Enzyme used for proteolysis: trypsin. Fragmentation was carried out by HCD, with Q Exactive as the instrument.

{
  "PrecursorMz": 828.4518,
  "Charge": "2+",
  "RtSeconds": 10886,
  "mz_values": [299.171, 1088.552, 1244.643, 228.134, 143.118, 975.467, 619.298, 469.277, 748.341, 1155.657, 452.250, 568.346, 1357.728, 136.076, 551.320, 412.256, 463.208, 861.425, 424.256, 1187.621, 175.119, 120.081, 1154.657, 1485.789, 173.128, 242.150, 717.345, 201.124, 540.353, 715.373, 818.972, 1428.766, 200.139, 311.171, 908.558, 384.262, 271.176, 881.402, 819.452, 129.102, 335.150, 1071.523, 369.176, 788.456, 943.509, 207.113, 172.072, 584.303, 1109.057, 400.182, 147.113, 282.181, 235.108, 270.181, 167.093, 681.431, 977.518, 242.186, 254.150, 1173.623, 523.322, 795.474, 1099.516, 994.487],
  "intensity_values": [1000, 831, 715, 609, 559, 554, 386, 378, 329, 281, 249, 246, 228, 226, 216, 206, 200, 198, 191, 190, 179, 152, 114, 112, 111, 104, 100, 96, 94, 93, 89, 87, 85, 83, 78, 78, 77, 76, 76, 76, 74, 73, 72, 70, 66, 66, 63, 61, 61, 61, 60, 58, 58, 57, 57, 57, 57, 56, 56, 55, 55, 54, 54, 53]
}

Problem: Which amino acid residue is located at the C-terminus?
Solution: Arginine (R).

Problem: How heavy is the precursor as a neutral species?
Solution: Mass (neutral) 1654.889 Da, computed as (m/z − 1.00728) × 2.

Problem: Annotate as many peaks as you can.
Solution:
y1+ 175.119
y2+ 335.150
y3+ 463.208
y5+ 619.298
y6+ 748.341
y7+ 861.425
y8+ 975.467
y9+ 1088.552
y10+ 1187.621
y11+ 1244.643
y12+ 1357.728
y13+ 1428.766
y14+ 1485.789
b2+ 228.134
b3+ 299.171
b4+ 412.256
b5+ 469.277
b6+ 568.346
b7+ 681.431
b8+ 795.474
b9+ 908.558
y9-NH3+ 1071.523
a1+ 143.118
a2+ 200.139
a3+ 271.176
a4+ 384.262
a6+ 540.353
internal GAL 242.150
internal LGV 270.181

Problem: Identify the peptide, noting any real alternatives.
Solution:
  (cam)-LGALGVLNLEGVQC(cam)R	85%

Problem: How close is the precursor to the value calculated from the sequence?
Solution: The m/z calculates to 828.4485, so the error is +4.0 ppm.